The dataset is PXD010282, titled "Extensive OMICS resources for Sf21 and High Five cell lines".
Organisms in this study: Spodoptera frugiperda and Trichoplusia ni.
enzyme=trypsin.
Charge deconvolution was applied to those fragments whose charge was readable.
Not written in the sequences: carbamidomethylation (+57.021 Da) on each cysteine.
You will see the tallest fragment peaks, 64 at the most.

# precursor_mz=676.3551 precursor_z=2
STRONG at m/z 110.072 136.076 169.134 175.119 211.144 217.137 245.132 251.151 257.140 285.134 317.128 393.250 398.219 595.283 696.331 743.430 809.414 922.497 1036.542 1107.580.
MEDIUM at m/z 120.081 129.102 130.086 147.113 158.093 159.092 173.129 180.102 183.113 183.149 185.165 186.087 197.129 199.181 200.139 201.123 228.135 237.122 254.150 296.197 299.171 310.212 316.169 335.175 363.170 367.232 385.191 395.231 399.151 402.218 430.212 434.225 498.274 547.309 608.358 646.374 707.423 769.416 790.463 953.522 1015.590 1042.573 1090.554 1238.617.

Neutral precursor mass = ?
From (m/z − 1.00728) × 2 we get 1350.696 Da.

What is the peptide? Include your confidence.
IMANLLTGTFDR
Probability correct: 0.99

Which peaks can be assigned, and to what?
175.119 y1; 595.283 y5; 696.331 y6; 809.414 y7; 922.497 y8; 1036.542 y9; 1107.580 y10; 1238.617 y11; 245.132 b2; 316.169 b3; 430.212 b4; 158.093 y1-NH3; 1090.554 y10-NH3; 217.137 a2; 402.218 a4; 186.087 int. AN; 200.139 int. NL-CO; 228.135 int. NL; 299.171 int. ANL; 317.128 int. MAN; 120.081 Imm-F

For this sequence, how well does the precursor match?
Referenced to the computed m/z of 676.3556, the error is -0.7 ppm.